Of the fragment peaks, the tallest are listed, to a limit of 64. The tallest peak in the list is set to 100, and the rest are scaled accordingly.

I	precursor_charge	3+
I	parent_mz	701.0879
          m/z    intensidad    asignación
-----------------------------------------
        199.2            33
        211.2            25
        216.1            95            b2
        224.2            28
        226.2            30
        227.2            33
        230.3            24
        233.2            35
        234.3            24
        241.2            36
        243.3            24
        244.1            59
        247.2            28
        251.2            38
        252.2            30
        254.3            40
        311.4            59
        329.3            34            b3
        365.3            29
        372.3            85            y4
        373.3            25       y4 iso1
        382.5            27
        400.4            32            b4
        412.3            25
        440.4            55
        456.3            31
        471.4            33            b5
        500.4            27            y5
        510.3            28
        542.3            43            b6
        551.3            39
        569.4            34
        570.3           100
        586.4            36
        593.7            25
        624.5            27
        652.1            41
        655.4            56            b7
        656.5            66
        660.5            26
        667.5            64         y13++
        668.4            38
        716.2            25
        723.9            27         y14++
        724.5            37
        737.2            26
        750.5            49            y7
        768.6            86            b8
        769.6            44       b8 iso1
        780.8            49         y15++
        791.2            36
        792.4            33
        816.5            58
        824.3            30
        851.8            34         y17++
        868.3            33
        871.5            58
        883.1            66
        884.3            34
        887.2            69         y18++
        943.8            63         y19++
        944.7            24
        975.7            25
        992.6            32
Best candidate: SKLAAAILGGIDQIHIKPGAK
Certainty: 99%
Mods: none; Calculated monoisotopic mass: 2100.2419 Da; Explained intensity: 35%; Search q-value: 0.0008; Neutral mass: 2100.242 Da; Order not fixed by the main ion series: S1-K2, G9-I14, H15-I16, P18-K21

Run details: The sample was taken from Gallus gallus. Proteolytic enzyme: trypsin. Instrument | LTQ Orbitrap Velos. MS2 resolution: low (0.5 m/z tolerance).